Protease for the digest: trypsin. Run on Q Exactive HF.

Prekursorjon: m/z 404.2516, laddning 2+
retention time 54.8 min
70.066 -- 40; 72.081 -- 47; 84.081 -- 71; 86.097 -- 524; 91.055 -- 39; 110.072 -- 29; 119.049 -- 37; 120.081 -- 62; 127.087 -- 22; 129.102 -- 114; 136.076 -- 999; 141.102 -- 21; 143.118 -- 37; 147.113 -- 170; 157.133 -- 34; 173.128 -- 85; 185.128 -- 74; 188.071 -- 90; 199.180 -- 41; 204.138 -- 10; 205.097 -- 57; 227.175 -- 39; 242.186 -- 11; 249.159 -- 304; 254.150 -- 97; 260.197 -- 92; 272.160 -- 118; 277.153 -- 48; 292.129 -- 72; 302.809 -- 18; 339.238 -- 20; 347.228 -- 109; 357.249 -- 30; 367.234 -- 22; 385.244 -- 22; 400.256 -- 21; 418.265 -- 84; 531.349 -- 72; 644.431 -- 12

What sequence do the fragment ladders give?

Precursor m/z = 404.2516, charge = 2+, neutral mass = 806.489 Da.

y series, reading in from the C-terminus, initial value water plus a proton (19.018):
y1 147.113: +128.095 = K
y2 260.197: +113.084 = L/I
y3 347.228: +87.031 = S
y4 418.265: +71.037 = A
y5 531.349: +113.084 = L/I
y6 644.431: +113.082 = L/I
Last y -> MH+ (whole peptide): 163.06 = Y

Result: YLLASLK, 806.490 Da (calculated). The mass differences alone cannot distinguish L from I.

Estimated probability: 99%
Annotated peaks: imm. K-NH3 (84.081), imm. L/I (86.097), y1-H2O (129.102), imm. Y (136.076), y1 (147.113), internal-LA-CO (157.133), internal-LA (185.128), internal-LL-CO (199.180), internal-LL (227.175), y2-H2O (242.186), a2 (249.159), internal-LAS-H2O (254.150), y2 (260.197), internal-LAS (272.160), b2 (277.153), y3 (347.228), internal-LLAS (385.244), y4-H2O (400.256), y4 (418.265), y5 (531.349), y6 (644.431)